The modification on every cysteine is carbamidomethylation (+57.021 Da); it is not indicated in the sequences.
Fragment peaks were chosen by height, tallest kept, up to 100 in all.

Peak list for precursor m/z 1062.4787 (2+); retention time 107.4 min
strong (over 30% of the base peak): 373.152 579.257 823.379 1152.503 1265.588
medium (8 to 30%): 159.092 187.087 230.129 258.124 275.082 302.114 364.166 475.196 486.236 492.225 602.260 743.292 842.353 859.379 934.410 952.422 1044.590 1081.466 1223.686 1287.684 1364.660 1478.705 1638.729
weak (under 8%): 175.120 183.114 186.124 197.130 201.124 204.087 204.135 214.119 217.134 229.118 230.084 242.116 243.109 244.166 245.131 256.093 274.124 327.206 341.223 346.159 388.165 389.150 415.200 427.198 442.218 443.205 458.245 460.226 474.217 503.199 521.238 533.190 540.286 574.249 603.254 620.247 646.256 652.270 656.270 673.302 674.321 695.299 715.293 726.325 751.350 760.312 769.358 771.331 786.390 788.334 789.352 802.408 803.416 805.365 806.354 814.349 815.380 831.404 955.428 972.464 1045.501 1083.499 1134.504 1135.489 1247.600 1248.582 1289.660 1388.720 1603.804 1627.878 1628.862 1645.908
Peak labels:
204.135  y2+
364.166  y3+
492.225  y4+
579.257  y5+
726.325  y6+
823.379  y7+
952.422  y8+
1081.466  y9+
1152.503  y10+
1265.588  y11+
1364.660  y12+
1478.705  y13+
1638.729  y14+
258.124  b2+
373.152  b3+
486.236  b4+
760.312  b6+
859.379  b7+
972.464  b8+
186.124  y2-H2O+
474.217  y4-H2O+
475.196  y4-NH3+
805.365  y7-H2O+
806.354  y7-NH3+
934.410  y8-H2O+
674.321  y12-NH3++
743.292  b6-NH3+
842.353  b7-NH3+
230.129  a2+
201.124  internal DL-CO
214.119  internal NV
217.134  internal PF-CO
229.118  internal DL
245.131  internal PF
274.124  internal LC
275.082  internal CN
302.114  internal WD
327.206  internal NVI
388.165  internal LCN
389.150  internal DLC
415.200  internal WDL
159.092  imm W
Peptide candidates: {"AWDLCNVIAEEPFSQCGK": "99%"}
Elemental formula: C92H138N24O30S2
Precursor mass error: -1.1 ppm
Backbone bonds with an ion: 15 of 17
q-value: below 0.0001
Taxon: Bombyx mori
Order not shown by the fragments: A1-W2, G17-K18

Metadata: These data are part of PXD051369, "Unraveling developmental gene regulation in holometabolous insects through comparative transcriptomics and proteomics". Taxon: Bombyx mori. Recorded for this sample: material: whole animal; time: pupa, day 3 post-pupation; stage: pupa. Digestion of the proteins employed trypsin. Recorded with HCD fragmentation (instrument: Orbitrap Exploris 480).